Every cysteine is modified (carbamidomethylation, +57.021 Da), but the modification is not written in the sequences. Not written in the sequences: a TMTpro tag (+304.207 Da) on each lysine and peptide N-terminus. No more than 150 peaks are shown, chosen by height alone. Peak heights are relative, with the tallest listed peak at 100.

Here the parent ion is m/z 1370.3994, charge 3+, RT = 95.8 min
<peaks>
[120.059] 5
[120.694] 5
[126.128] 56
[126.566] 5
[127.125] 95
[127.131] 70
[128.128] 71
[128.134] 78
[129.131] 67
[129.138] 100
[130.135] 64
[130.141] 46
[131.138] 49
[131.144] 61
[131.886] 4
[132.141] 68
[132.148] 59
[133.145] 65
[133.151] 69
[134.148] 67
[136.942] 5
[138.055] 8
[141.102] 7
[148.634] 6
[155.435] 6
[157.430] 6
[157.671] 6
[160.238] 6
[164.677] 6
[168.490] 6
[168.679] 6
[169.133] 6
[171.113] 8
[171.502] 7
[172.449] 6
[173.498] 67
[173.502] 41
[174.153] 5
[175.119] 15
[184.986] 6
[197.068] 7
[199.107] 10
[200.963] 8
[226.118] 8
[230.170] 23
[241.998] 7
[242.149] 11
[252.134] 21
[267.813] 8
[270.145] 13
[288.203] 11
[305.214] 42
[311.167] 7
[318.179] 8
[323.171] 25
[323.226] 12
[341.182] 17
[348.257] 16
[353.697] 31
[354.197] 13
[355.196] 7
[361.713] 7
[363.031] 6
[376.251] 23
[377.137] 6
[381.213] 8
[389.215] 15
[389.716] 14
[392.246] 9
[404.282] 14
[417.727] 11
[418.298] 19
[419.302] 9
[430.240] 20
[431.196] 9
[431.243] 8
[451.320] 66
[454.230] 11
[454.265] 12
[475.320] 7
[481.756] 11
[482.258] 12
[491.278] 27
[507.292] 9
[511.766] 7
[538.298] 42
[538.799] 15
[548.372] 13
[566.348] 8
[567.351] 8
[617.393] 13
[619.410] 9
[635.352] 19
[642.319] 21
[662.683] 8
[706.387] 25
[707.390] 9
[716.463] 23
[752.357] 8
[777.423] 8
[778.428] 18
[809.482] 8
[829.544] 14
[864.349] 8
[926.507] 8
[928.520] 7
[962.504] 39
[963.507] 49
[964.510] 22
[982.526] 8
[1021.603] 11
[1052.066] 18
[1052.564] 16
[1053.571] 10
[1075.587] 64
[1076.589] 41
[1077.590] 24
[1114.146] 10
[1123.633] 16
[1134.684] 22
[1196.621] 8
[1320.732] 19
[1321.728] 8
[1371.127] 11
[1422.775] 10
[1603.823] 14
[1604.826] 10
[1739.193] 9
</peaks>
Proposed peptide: AMQAAGQIPATALLPTMTPDGLAVTPTPVPVVGSQM(ox)TR
Match confidence: speculative
Also possible: AMQAAGQIPATALLPTM(ox)TPDGLAVTPTPVPVVGSQMTR (speculative)
The site of the modification is ambiguous.
Precursor neutral mass: 4108.176 Da
Fragment assignments under the best match: 175.12: y1, 376.25: b1, 507.29: b2, 635.35: b3, 706.39: b4, 777.42: b5, 962.50: b7, 1075.59: b8, 926.51: y9-CH4SO, 1320.73: y13-CH4SO, 348.26: a1, 305.21: intact tag, 126.13: reporter, 127.13: reporter, 127.13: reporter, 128.13: reporter, 128.13: reporter, 129.13: reporter, 129.14: reporter, 130.14: reporter, 130.14: reporter, 131.14: reporter, 131.14: reporter, 132.14: reporter, 132.15: reporter, 133.15: reporter, 133.15: reporter, 134.15: reporter, 707.39: b4 13C, 1076.59: b8 13C, 1077.59: b8 13C2, 1321.73: y13-CH4SO 13C

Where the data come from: Material from Rattus norvegicus was analysed. The sample: material: whole brain. The digest was prepared with trypsin. Spectra were acquired by HCD fragmentation; the instrument was Orbitrap Fusion.